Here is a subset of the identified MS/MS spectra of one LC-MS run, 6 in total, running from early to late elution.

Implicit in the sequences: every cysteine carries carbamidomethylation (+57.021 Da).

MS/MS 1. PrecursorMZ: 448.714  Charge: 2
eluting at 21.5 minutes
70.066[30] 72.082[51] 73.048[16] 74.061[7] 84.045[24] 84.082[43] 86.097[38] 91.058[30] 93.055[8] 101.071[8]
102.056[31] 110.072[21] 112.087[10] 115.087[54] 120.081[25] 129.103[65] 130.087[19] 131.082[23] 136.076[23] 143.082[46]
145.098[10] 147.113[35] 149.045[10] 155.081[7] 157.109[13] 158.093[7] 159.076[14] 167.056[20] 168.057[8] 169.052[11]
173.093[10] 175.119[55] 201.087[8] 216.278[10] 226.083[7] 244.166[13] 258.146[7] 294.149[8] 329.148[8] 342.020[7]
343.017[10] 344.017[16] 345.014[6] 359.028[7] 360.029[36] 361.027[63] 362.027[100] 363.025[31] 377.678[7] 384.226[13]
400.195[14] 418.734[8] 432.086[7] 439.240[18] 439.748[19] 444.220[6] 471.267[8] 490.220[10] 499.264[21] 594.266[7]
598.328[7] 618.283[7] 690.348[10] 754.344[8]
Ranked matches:
  AAAEM(+15.99)LM(+15.99)K (0.90)
Intensity explained: 30%; Bonds covered: 3 of 7; Order taken from the database: A3-L6
Fragment assignments:
70.066[30](?) 72.082[51](?) 73.048[16](?) 74.061[7](?) 84.045[24](immonium E-18) 84.082[43](immonium K-17) 86.097[38](immonium L/I) 91.058[30](?) 93.055[8](?) 101.071[8](?)
102.056[31](immonium E) 110.072[21](?) 112.087[10](?) 115.087[54](a2) 120.081[25](?) 129.103[65](y1-18) 130.087[19](y1-17) 131.082[23](?) 136.076[23](?) 143.082[46](b2)
145.098[10](?) 147.113[35](y1) 149.045[10](?) 155.081[7](?) 157.109[13](?) 158.093[7](?) 159.076[14](?) 167.056[20](?) 168.057[8](?) 169.052[11](?)
173.093[10](?) 175.119[55](?) 201.087[8](?) 216.278[10](?) 226.083[7](?) 244.166[13](?) 258.146[7](?) 294.149[8](y2) 329.148[8](?) 342.020[7](?)
343.017[10](?) 344.017[16](?) 345.014[6](?) 359.028[7](?) 360.029[36](?) 361.027[63](?) 362.027[100](?) 363.025[31](?) 377.678[7](y6^2) 384.226[13](?)
400.195[14](?) 418.734[8](?) 432.086[7](?) 439.240[18](?) 439.748[19](?) 444.220[6](?) 471.267[8](?) 490.220[10](?) 499.264[21](?) 594.266[7](?)
598.328[7](?) 618.283[7](?) 690.348[10](y6-64) 754.344[8](y6)
Apparently also in the isolation window: RGDAVVEQGEER, 3+, precursor 448.89. Ions: y1 175.119, b4 400.195, b5 499.264, b6 598.328, y5 618.283

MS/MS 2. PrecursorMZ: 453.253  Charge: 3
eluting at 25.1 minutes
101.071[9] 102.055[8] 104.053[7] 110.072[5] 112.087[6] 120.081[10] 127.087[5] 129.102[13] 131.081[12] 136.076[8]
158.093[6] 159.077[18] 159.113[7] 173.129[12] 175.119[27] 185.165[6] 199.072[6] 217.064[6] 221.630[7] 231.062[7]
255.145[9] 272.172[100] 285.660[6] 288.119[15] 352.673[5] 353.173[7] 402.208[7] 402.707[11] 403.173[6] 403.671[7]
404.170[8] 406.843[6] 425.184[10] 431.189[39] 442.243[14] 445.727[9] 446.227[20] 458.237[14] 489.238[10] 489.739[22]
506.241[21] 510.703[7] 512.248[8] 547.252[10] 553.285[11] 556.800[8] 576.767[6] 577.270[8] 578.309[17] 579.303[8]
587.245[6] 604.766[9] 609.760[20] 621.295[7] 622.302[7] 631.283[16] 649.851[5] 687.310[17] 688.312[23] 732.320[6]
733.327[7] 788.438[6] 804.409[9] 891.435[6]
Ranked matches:
  RREQPLFANAR (0.90)
Intensity explained: 16%; Bonds covered: 5 of 10; Order taken from the database: R1-E3, P5-L6, F7-N9
Fragment assignments:
101.071[9](immonium Q) 102.055[8](immonium E) 104.053[7](?) 110.072[5](?) 112.087[6](immonium R-17) 120.081[10](immonium F) 127.087[5](?) 129.102[13](?) 131.081[12](?) 136.076[8](?)
158.093[6](y1-17) 159.077[18](?) 159.113[7](?) 173.129[12](?) 175.119[27](y1) 185.165[6](?) 199.072[6](?) 217.064[6](?) 221.630[7](b3^2) 231.062[7](?)
255.145[9](?) 272.172[100](?) 285.660[6](b4^2) 288.119[15](?) 352.673[5](?) 353.173[7](?) 402.208[7](?) 402.707[11](?) 403.173[6](?) 403.671[7](?)
404.170[8](?) 406.843[6](?) 425.184[10](?) 431.189[39](?) 442.243[14](?) 445.727[9](?) 446.227[20](?) 458.237[14](?) 489.238[10](?) 489.739[22](?)
506.241[21](?) 510.703[7](?) 512.248[8](?) 547.252[10](?) 553.285[11](b4-17) 556.800[8](b9^2) 576.767[6](?) 577.270[8](?) 578.309[17](y5) 579.303[8](?)
587.245[6](?) 604.766[9](?) 609.760[20](?) 621.295[7](?) 622.302[7](?) 631.283[16](?) 649.851[5](?) 687.310[17](?) 688.312[23](?) 732.320[6](?)
733.327[7](?) 788.438[6](y7) 804.409[9](?) 891.435[6](?)

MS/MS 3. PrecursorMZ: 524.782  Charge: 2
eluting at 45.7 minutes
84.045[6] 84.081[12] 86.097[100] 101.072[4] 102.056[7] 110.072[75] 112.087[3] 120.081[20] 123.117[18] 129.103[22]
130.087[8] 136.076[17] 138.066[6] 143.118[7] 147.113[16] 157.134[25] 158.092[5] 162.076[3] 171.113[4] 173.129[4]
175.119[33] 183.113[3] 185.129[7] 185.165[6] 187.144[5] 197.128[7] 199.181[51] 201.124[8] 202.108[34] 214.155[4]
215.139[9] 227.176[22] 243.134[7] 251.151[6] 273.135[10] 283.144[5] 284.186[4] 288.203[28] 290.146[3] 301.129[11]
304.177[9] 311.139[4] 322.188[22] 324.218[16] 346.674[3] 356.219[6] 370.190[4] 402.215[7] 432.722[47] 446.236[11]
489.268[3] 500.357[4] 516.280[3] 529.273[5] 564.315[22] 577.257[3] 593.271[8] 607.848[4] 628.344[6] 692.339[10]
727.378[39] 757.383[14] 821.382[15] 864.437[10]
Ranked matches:
  ALHYFEIR (0.99)
Intensity explained: 59%; Bonds covered: 6 of 7; Order taken from the database: F5-E6
Fragment assignments:
84.045[6](immonium E-18) 84.081[12](?) 86.097[100](immonium L/I) 101.072[4](?) 102.056[7](immonium E) 110.072[75](immonium H) 112.087[3](immonium R-17) 120.081[20](immonium F) 123.117[18](?) 129.103[22](?)
130.087[8](?) 136.076[17](immonium Y) 138.066[6](?) 143.118[7](?) 147.113[16](?) 157.134[25](a2) 158.092[5](y1-17) 162.076[3](?) 171.113[4](?) 173.129[4](?)
175.119[33](y1) 183.113[3](?) 185.129[7](b2) 185.165[6](?) 187.144[5](?) 197.128[7](?) 199.181[51](?) 201.124[8](?) 202.108[34](?) 214.155[4](?)
215.139[9](internal-EI-28) 227.176[22](?) 243.134[7](internal-EI) 251.151[6](internal-LH) 273.135[10](internal-HY-28) 283.144[5](internal-YF-28) 284.186[4](?) 288.203[28](y2) 290.146[3](?) 301.129[11](internal-HY)
304.177[9](b3-18) 311.139[4](internal-YF) 322.188[22](b3) 324.218[16](?) 346.674[3](?) 356.219[6](?) 370.190[4](?) 402.215[7](?) 432.722[47](y6^2) 446.236[11](?)
489.268[3](y7^2) 500.357[4](?) 516.280[3](?) 529.273[5](?) 564.315[22](y4) 577.257[3](?) 593.271[8](?) 607.848[4](?) 628.344[6](?) 692.339[10](?)
727.378[39](y5) 757.383[14](?) 821.382[15](?) 864.437[10](y6)

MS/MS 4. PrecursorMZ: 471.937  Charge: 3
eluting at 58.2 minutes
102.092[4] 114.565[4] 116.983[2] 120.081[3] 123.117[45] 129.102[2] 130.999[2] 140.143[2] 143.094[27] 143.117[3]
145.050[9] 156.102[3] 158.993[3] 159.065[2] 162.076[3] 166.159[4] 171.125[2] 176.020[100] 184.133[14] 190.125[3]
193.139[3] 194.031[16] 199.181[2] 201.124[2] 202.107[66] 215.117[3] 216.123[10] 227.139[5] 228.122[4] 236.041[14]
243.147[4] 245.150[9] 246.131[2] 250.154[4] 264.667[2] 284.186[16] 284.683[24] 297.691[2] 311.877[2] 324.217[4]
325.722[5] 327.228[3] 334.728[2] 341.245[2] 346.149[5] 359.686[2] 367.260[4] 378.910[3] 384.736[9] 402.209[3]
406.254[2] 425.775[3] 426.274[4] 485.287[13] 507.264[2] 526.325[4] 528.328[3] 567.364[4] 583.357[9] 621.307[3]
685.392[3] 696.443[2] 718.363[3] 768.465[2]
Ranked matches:
  RVLVDLPNFQGR (0.90)
Intensity explained: 5%; Bonds covered: 4 of 11; Order taken from the database: R1-D5, F9-R12
Fragment assignments:
102.092[4](?) 114.565[4](?) 116.983[2](?) 120.081[3](b2-17^2) 123.117[45](?) 129.102[2](?) 130.999[2](?) 140.143[2](?) 143.094[27](?) 143.117[3](?)
145.050[9](?) 156.102[3](?) 158.993[3](?) 159.065[2](?) 162.076[3](?) 166.159[4](?) 171.125[2](?) 176.020[100](?) 184.133[14](?) 190.125[3](?)
193.139[3](?) 194.031[16](?) 199.181[2](?) 201.124[2](?) 202.107[66](?) 215.117[3](y2-17) 216.123[10](?) 227.139[5](?) 228.122[4](?) 236.041[14](?)
243.147[4](?) 245.150[9](?) 246.131[2](?) 250.154[4](?) 264.667[2](?) 284.186[16](?) 284.683[24](?) 297.691[2](?) 311.877[2](?) 324.217[4](?)
325.722[5](?) 327.228[3](?) 334.728[2](?) 341.245[2](?) 346.149[5](?) 359.686[2](y6^2) 367.260[4](?) 378.910[3](?) 384.736[9](?) 402.209[3](?)
406.254[2](?) 425.775[3](?) 426.274[4](?) 485.287[13](?) 507.264[2](y4) 526.325[4](?) 528.328[3](?) 567.364[4](?) 583.357[9](b5) 621.307[3](y5)
685.392[3](?) 696.443[2](b6) 718.363[3](y6) 768.465[2](?)

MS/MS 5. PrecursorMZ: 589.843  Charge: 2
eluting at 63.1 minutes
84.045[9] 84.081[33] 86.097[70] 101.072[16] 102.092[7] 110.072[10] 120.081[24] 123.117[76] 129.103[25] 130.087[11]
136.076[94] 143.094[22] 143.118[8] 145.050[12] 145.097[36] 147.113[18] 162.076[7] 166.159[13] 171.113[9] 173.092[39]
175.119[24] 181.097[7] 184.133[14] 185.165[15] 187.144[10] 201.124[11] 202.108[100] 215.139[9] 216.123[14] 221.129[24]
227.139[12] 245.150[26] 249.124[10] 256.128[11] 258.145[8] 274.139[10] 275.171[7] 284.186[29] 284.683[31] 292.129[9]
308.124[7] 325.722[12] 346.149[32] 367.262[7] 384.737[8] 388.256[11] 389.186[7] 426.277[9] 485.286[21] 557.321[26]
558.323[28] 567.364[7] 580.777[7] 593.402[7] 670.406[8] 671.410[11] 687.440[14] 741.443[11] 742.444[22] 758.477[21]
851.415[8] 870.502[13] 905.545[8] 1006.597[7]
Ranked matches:
  TATFAVSILQK (0.99)
Intensity explained: 31%; Bonds covered: 7 of 10; Order taken from the database: T1-A2, V6-I8
Fragment assignments:
84.045[9](immonium Q-17) 84.081[33](immonium K-17) 86.097[70](immonium L/I) 101.072[16](immonium Q) 102.092[7](?) 110.072[10](?) 120.081[24](immonium F) 123.117[76](?) 129.103[25](y1-18) 130.087[11](y1-17)
136.076[94](?) 143.094[22](?) 143.118[8](?) 145.050[12](?) 145.097[36](a2) 147.113[18](y1) 162.076[7](?) 166.159[13](?) 171.113[9](?) 173.092[39](b2)
175.119[24](?) 181.097[7](?) 184.133[14](?) 185.165[15](?) 187.144[10](?) 201.124[11](?) 202.108[100](?) 215.139[9](?) 216.123[14](?) 221.129[24](?)
227.139[12](?) 245.150[26](?) 249.124[10](?) 256.128[11](b3-18) 258.145[8](y2-17) 274.139[10](b3) 275.171[7](y2) 284.186[29](?) 284.683[31](?) 292.129[9](?)
308.124[7](?) 325.722[12](?) 346.149[32](?) 367.262[7](?) 384.737[8](?) 388.256[11](y3) 389.186[7](?) 426.277[9](?) 485.286[21](?) 557.321[26](?)
558.323[28](?) 567.364[7](?) 580.777[7](?) 593.402[7](?) 670.406[8](?) 671.410[11](?) 687.440[14](y6) 741.443[11](?) 742.444[22](?) 758.477[21](y7)
851.415[8](?) 870.502[13](?) 905.545[8](y8) 1006.597[7](y9)
Apparently also in the isolation window: SGYQALPWVR, 2+, precursor 588.81. Ions: y1 175.119, b3 308.124, y4 557.321, y5 670.406, y6 741.443

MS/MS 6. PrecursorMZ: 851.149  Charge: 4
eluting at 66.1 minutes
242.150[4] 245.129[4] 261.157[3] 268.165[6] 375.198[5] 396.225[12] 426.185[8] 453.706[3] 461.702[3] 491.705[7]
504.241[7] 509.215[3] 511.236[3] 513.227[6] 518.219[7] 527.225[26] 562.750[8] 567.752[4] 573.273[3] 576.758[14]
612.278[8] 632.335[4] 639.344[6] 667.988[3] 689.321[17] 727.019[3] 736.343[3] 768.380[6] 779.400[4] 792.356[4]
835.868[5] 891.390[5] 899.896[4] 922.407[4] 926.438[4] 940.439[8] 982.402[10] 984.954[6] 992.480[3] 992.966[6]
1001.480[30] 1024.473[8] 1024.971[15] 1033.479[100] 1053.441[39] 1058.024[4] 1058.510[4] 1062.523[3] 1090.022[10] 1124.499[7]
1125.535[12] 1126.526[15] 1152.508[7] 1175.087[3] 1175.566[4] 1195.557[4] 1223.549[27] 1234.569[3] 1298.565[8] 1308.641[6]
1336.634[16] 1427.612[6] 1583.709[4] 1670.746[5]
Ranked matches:
  GRGGSTGYDMAVALPGLQSGVEGDAEM(+15.99)FKENNK (0.99)
Intensity explained: 86%; Bonds covered: 21 of 32; Order taken from the database: G1-G7, G16-L17, G20-V21, G23-D24, A25-E26, N32-K33
Fragment assignments:
242.150[4](internal-LQ) 245.129[4](?) 261.157[3](y2) 268.165[6](internal-LPG) 375.198[5](y3) 396.225[12](internal-PGLQ) 426.185[8](b9^2) 453.706[3](?) 461.702[3](?) 491.705[7](b10^2)
504.241[7](y4) 509.215[3](?) 511.236[3](?) 513.227[6](?) 518.219[7](b11-18^2) 527.225[26](b11^2) 562.750[8](?) 567.752[4](b12-18^2) 573.273[3](b7) 576.758[14](b12^2)
612.278[8](b13^2) 632.335[4](y5) 639.344[6](?) 667.988[3](?) 689.321[17](y19^3) 727.019[3](y20^3) 736.343[3](b8) 768.380[6](?) 779.400[4](y6) 792.356[4](y14^2)
835.868[5](y15^2) 891.390[5](y16-17^2) 899.896[4](y16^2) 922.407[4](?) 926.438[4](y7) 940.439[8](?) 982.402[10](b10) 984.954[6](y18^2) 992.480[3](?) 992.966[6](?)
1001.480[30](y19-64^2) 1024.473[8](y19-18^2) 1024.971[15](y19-17^2) 1033.479[100](y19^2) 1053.441[39](b11) 1058.024[4](y20-64^2) 1058.510[4](?) 1062.523[3](y9-64) 1090.022[10](y20^2) 1124.499[7](?)
1125.535[12](y21^2) 1126.526[15](y9) 1152.508[7](b12) 1175.087[3](y22^2) 1175.566[4](?) 1195.557[4](a13) 1223.549[27](b13) 1234.569[3](y11-64) 1298.565[8](y11) 1308.641[6](a14)
1336.634[16](b14) 1427.612[6](y12) 1583.709[4](y14) 1670.746[5](y15)

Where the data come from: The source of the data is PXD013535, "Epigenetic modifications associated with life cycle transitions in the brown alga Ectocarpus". The sample derives from Ectocarpus siliculosus. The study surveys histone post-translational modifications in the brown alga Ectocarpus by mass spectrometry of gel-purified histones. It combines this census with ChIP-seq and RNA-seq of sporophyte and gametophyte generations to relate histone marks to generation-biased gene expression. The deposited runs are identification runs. Conditions of this sample: strain: Ec32; material: histones from isolated nuclei; extract: acid-extracted histones, SDS-PAGE gel band, protease digest. Proteolytic enzyme: trypsin. The mass spectrometer used was Q Exactive HF-X, with HCD as the fragmentation method.